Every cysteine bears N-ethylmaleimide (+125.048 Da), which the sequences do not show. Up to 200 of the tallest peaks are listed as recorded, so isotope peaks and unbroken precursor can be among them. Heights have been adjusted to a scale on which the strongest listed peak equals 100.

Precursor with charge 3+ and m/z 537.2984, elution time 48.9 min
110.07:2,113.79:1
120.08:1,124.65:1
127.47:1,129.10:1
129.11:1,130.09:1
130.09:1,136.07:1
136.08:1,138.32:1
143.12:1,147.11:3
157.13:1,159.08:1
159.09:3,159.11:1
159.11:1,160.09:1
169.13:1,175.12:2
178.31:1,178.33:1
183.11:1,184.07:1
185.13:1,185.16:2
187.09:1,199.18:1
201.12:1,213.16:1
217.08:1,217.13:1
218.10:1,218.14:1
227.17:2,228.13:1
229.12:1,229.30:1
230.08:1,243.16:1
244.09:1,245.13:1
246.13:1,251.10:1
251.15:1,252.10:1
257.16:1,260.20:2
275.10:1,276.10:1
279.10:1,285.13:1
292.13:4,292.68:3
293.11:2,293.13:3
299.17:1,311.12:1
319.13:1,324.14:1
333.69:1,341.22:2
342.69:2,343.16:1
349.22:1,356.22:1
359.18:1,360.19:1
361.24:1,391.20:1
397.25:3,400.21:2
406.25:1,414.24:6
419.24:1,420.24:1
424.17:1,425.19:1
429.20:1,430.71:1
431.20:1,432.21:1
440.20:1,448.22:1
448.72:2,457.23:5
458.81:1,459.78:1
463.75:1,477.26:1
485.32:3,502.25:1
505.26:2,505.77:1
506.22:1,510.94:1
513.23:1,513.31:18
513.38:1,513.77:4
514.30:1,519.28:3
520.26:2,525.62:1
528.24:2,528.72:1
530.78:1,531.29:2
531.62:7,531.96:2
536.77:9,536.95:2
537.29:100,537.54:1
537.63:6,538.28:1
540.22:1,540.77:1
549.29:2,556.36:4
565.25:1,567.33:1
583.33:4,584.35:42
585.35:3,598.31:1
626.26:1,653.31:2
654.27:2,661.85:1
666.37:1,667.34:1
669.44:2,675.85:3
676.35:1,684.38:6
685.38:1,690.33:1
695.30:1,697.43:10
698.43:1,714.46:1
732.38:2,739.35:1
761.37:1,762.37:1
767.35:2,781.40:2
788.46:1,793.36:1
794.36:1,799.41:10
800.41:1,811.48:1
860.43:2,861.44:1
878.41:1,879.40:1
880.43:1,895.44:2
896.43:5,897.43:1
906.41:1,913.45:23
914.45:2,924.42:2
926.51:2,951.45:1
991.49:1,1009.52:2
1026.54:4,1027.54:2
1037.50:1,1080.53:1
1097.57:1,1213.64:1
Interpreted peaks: 110.07 is imm H; 120.08 is b_2-NH3²⁺; 129.10 is y_1-H2O; 130.09 is y_1-NH3; 147.11 is y_1; 157.13 is internal AL-CO; 159.09 is imm W; 160.09 is imm W isotope; 183.11 is internal VT-H2O; 185.13 is internal AL; 201.12 is internal VT; 217.08 is internal DT; 228.13 is internal LN; 230.08 is internal ND; 251.15 is internal HL; 257.16 is b_5²⁺; 260.20 is y_2; 292.68 is b_6²⁺; 299.17 is internal ALN; 324.14 is internal WH; 333.69 is y_5-H2O²⁺; 341.22 is internal GVAL; 342.69 is y_5²⁺; 343.16 is internal LND; 349.22 is b_7²⁺; 391.20 is y_6-H2O²⁺; 397.25 is y_3; 400.21 is y_6²⁺; 414.24 is b_4; 425.19 is internal TWH; 448.22 is y_7-H2O²⁺; 448.72 is y_7-NH3²⁺; 457.23 is y_7²⁺; 463.75 is b_9²⁺; 485.32 is a_5; 505.26 is y_8-NH3²⁺; 505.77 is y_8-NH3²⁺ isotope; 513.31 is b_5; 513.77 is y_8²⁺; 531.29 is prec-H2O³⁺; 531.62 is prec-NH3³⁺; 531.96 is prec-NH3³⁺ isotope; 538.28 is internal TWHL; 540.22 is internal DTWH; 540.77 is y_9-NH3²⁺; 549.29 is y_9²⁺; 556.36 is a_6; 567.33 is b_6-NH3; 583.33 is y_4; 584.35 is b_6; 585.35 is b_6 isotope; 598.31 is b_11-H2O²⁺; 666.37 is y_5-H2O; 667.34 is b_12-NH3²⁺; 669.44 is a_7; 675.85 is b_12²⁺; 676.35 is b_12²⁺ isotope; 684.38 is y_5; 685.38 is y_5 isotope; 697.43 is b_7; 698.43 is b_7 isotope; 732.38 is b_13²⁺; 781.40 is y_6-H2O; 799.41 is y_6; 800.41 is y_6 isotope; 811.48 is b_8; 895.44 is y_7-H2O; 896.43 is y_7-NH3; 897.43 is y_7-NH3 isotope; 913.45 is y_7; 914.45 is y_7 isotope; 926.51 is b_9; 1026.54 is y_8; 1027.54 is y_8 isotope; 1097.57 is y_9; 1213.64 is b_11
Sequence: RVTGVALNDTWHLK, probability 99%
Error: -0.2 ppm | Intensity explained: 55% | Neutral mass: 1608.873 Da

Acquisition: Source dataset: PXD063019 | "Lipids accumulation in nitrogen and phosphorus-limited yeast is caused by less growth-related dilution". The study covers Yarrowia lipolytica and Rhodotorula toruloides. The sample: strain: IFO0880; material: cells; method: label-free data-dependent acquisition, Orbitrap Fusion Lumos. For digestion, trypsin was used. Ion dissociation was performed by HCD.